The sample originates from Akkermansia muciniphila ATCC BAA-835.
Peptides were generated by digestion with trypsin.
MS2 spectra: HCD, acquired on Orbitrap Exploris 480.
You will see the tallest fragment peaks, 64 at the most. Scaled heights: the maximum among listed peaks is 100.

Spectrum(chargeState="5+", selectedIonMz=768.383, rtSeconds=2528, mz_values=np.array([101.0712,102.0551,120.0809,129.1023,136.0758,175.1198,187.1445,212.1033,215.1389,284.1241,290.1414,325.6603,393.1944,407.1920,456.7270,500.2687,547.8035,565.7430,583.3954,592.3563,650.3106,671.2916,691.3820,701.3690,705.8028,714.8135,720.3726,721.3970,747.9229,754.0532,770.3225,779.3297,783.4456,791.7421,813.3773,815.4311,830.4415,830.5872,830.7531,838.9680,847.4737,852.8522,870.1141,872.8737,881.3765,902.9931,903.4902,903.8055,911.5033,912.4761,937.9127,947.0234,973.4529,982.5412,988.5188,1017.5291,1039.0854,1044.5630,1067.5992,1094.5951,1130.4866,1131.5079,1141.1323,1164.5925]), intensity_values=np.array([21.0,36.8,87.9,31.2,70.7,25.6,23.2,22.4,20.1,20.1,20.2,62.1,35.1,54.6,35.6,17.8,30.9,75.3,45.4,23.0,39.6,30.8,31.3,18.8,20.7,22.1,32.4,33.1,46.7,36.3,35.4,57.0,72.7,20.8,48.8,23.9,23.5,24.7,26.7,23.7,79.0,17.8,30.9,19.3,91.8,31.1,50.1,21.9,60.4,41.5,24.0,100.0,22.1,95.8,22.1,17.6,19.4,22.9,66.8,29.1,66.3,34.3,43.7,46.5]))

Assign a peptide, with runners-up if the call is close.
{"RGHGGNAYVCDPNSEFGLAAQQALEEAFGHKPVLVR": 0.99}

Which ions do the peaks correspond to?
y1: 175.1198
y5: 583.3954
y12++: 691.3820
y13++: 747.9229
y14++: 783.4456
y15++: 847.4737
y16++: 911.5033
y17++: 947.0234
y18++: 982.5412
y19++: 1039.0854
y20++: 1067.5992
y21++: 1141.1323
y25+++: 903.4902
b6++: 290.1414
b7: 650.3106
b7++: 325.6603
b8: 813.3773
b8++: 407.1920
b9++: 456.7270
b11: 1130.4866
b11++: 565.7430
b13++: 671.2916
b14++: 714.8135
b15++: 779.3297
b17++: 881.3765
b18++: 937.9127
y15-NH3++: 838.9680
y16-NH3++: 902.9931
b14-H2O++: 705.8028
b15-H2O++: 770.3225
b17-NH3++: 872.8737
int PN: 212.1033
Q immonium: 101.0712
E immonium: 102.0551
F immonium: 120.0809
Y immonium: 136.0758

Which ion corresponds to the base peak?
Assignment for m/z 947.0234: y17++, i.e. the last 17 residues (AQQALEEAFGHKPVLVR), charge 2+.

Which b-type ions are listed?
b6, b7, b8, b9, b11, b13, b14, b15, b17 and b18.

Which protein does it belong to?
Peptidase M20 (Amuc_1759, B2UMM1), residues 368 to 403.